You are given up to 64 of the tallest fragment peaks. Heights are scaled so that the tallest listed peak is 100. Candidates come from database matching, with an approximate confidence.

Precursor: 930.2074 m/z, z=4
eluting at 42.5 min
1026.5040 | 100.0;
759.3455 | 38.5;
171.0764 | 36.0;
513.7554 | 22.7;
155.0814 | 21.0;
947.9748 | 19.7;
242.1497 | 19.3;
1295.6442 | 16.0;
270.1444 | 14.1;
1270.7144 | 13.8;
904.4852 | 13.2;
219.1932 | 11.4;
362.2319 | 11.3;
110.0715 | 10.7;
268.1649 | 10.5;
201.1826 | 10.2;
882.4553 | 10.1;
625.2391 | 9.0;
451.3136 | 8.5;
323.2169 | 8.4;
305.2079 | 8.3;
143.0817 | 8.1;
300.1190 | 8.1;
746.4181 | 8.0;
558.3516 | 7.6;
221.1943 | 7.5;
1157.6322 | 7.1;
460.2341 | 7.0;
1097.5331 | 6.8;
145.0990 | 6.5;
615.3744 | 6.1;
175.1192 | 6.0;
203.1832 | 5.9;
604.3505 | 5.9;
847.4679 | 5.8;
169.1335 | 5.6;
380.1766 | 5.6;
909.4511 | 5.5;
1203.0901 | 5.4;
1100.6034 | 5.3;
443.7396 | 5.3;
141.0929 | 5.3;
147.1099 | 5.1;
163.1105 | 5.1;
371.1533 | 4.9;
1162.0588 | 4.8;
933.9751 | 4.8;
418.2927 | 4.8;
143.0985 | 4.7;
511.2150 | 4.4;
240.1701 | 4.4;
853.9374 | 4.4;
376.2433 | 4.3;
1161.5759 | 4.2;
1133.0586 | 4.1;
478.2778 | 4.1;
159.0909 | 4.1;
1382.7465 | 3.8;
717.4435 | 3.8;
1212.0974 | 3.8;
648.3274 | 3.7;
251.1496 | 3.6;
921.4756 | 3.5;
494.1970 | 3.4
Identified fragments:
* 175.1192 = y1 +R
* 460.2341 = y4 +MGP
* 759.3455 = y7 +P(ox)GE
* 380.1766 = y7^2
* 1026.5040 = y10 +PGL
* 513.7554 = y10^2
* 1295.6442 = y13 +P(ox)GV
* 648.3274 = y13^2
* 362.2319 = b1 +(itraq8)-G
* 558.3516 = b3 +PV
* 615.3744 = b4 +G
* 746.4181 = b5 +M
* 847.4679 = b6 +T
* 904.4852 = b7 +G
* 1100.6034 = b9 +PV
* 1157.6322 = b10 +G
* 1270.7144 = b11 +L
* 853.9374 = b15^2
* 882.4553 = b16^2 +G
* 947.9748 = b17^2 +M
* 1097.5331 = b20^2 +P(ox)GE
* 1133.0586 = b21^2 +A
* 1161.5759 = b22^2 +G
* 1212.0974 = b23^2 +T
* 1203.0901 = b23-H2O^2
* 143.0817 = internal-P(ox)G-CO
* 155.0814 = internal-GP
* 171.0764 = internal-P(ox)G
* 268.1649 = internal-PGL
* 270.1444 = internal-P(ox)GV
* 300.1190 = internal-P(ox)GE
* 371.1533 = internal-P(ox)GEA
* 494.1970 = internal-P(ox)GHEG
* 625.2391 = internal-P(ox)GHEGM
* 110.0715 = imm. H
Possible peptides: {"(itraq8)-GPVGMTGPVGLP(ox)GHEGMP(ox)GEAGTP(ox)GVPGLP(ox)GEMGPR": "65%", "another sequence or form": "35%"}

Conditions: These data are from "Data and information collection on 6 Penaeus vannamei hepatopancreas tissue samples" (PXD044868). Origin (species): Penaeus vannamei. The peptides result from digestion with trypsin. MS used: Q Exactive HF.